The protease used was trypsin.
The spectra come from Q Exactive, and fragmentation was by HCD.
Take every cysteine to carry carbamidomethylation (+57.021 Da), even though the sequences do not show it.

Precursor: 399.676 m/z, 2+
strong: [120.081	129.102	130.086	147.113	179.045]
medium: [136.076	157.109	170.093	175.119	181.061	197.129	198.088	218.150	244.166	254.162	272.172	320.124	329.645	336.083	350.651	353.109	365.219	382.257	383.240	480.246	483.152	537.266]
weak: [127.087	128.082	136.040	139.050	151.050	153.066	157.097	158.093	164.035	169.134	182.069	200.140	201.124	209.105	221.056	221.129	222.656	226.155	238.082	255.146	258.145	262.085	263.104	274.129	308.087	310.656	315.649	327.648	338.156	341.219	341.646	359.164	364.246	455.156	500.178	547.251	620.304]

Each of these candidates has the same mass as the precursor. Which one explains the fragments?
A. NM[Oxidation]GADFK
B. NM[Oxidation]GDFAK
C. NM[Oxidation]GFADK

B - NM[Oxidation]GDFAK. Ion types: b and y; matched: 4 for A, 6 for B and 4 for C.

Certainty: 99%
What each peak is:
m/z 147.113: y(1)
m/z 218.150: y(2)
m/z 365.219: y(3)
m/z 480.246: y(4)
m/z 537.266: y(5)
m/z 262.085: b(2)
m/z 129.102: y(1)-18
m/z 130.086: y(1)-17
m/z 200.140: y(2)-18
m/z 201.124: y(2)-17
m/z 620.304: y(6)-64
m/z 198.088: b(2)-64
m/z 320.124: int. GDF
m/z 120.081: imm. F